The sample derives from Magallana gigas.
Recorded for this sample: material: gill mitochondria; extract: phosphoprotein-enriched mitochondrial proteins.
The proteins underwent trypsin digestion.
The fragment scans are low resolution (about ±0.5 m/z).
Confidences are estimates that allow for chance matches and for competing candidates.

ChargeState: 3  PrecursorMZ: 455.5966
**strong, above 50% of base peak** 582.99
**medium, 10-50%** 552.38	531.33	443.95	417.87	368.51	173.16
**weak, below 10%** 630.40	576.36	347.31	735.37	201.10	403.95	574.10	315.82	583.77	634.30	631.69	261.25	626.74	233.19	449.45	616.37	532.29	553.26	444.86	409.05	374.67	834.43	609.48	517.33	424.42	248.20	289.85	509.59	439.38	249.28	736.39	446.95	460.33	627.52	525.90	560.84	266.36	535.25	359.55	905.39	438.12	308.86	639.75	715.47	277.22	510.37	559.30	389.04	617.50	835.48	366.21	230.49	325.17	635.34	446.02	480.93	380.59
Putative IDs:
* SLNKYEVAIVTK (prob. 0.99)
Mods: none
Formula: C62H105N15O19
Calculated mass: 1363.7711 Da
Error: -2.3 ppm
Matched intensity: 54%
Peaks accounted for: y2 +TK at 248.20, y3 +V at 347.31, y4 +I at 460.33, y5 +A at 531.33, y6 +V at 630.40, y6^2+ at 315.82, y9^2+ +KYE at 525.90, y10^2+ +N at 582.99, b2 +SL at 201.10, b6 at 735.37, b6^2+ at 368.51, b7 +V at 834.43, b7^2+ at 417.87, a2 at 173.16, y5 isotope at 532.29, b6 isotope at 736.39, b7 isotope at 835.48